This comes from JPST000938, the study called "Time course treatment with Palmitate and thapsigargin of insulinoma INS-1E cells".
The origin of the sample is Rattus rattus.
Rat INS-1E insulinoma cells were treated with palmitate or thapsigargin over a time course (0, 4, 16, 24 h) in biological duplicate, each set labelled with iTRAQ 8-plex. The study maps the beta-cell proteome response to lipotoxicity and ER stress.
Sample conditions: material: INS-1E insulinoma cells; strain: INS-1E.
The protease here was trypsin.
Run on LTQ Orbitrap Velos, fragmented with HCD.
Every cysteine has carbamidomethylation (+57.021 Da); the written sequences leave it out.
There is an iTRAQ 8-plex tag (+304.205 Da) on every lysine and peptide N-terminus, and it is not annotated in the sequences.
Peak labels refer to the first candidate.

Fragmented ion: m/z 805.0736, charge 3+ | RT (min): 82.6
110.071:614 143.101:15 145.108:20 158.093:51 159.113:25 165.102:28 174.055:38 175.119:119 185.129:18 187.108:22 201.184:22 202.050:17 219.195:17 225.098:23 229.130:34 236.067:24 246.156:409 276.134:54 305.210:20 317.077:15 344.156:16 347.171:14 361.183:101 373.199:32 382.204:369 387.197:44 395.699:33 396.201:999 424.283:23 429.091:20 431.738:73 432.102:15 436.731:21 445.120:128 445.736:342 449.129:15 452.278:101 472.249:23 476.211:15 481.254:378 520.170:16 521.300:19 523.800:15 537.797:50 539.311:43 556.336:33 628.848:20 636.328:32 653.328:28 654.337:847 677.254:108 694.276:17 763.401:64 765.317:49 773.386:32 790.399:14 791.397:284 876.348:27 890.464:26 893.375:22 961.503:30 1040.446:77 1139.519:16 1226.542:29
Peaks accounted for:
- b4 2+, 396.20
- b3, 654.34
- Imm-H, 110.07
- y2, 246.16
- b6 2+, 481.25
- b5 2+, 445.74
- b4, 791.40
- y1, 175.12
- y5-NH3, 677.25
- y3, 361.18
- b1, 452.28
- y8, 1040.45
- a4, 763.40
- int. FQ, 276.13
- y1-NH3, 158.09
- b7 2+, 537.80
- y6, 765.32
- b4-H2O 2+, 387.20
- b2, 539.31
- y2-NH3, 229.13
- b4-H2O, 773.39
- b3-H2O, 636.33
- b6, 961.50
- y10, 1226.54
- y7-NH3, 876.35
- b5, 890.46
- int. SV-CO, 159.11
- b6-H2O 2+, 472.25
- a1, 424.28
- y7, 893.38
- int. SV, 187.11
- b5-H2O 2+, 436.73
- b9-H2O 2+, 628.85
- cleaved tag, 305.21
- b2-H2O, 521.30
- int. AL, 185.13
- y5, 694.28
- y9, 1139.52
- y3-NH3, 344.16
- int. AW(+31.99)DD, 520.17
- int. W(+31.99)DD, 449.13
- y4, 476.21
- int. FQA, 347.17
Possible identities:
1. FSDHVALLSVFQAW(+31.99)DDAR (probable, 90%)
PTMs: dioxidation on W14
Calculated monoisotopic mass: 2412.2017 Da
Explained intensity: 84%
Measured neutral mass: 2412.199 Da